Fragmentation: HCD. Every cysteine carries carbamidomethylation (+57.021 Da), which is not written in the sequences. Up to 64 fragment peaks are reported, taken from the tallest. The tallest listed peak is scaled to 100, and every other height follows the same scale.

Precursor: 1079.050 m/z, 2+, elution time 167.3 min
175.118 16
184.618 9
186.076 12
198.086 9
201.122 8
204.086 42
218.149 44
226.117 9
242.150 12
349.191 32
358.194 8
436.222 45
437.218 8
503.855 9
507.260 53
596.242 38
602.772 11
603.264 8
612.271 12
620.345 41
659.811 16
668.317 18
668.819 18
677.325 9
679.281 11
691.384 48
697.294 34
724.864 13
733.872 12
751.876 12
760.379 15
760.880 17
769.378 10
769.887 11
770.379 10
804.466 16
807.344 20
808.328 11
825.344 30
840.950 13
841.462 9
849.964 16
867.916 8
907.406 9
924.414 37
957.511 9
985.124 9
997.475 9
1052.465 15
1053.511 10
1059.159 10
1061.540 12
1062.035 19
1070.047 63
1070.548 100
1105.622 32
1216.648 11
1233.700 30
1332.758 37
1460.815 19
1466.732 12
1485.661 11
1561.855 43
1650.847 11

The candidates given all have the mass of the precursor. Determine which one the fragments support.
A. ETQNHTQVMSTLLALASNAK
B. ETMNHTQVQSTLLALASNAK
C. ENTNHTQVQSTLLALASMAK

Which one? C, ENTNHTQVQSTLLALASMAK. The b and y ion matches total 1 for A, 2 for B and 24 for C.

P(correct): 0.99
Peak labels: {"201.122": "y2-NH3+", "218.149": "y2+", "349.191": "y3+", "436.222": "y4+", "507.260": "y5+", "596.242": "b5+", "612.271": "b11-NH3++", "620.345": "y6+", "668.317": "b12-H2O++", "668.819": "b12-NH3++", "677.325": "b12++", "679.281": "b6-H2O+", "691.384": "y7+", "697.294": "b6+", "724.864": "b13-H2O++", "733.872": "b13++", "760.379": "b14-H2O++", "760.880": "b14-NH3++", "769.378": "b14++", "804.466": "y8+", "807.344": "b7-H2O+", "808.328": "b7-NH3+", "825.344": "b7+", "840.950": "y16-H2O++", "841.462": "y16-NH3++", "849.964": "y16++", "907.406": "b8-NH3+", "924.414": "b8+", "957.511": "y18++", "997.475": "b19-NH3++", "1052.465": "b9+", "1070.047": "precursor-H2O++", "1070.548": "precursor-NH3++", "1105.622": "y11+", "1216.648": "y12-NH3+", "1233.700": "y12+", "1332.758": "y13+", "1460.815": "y14+", "1466.732": "b13+", "1561.855": "y15+", "1650.847": "b15+"}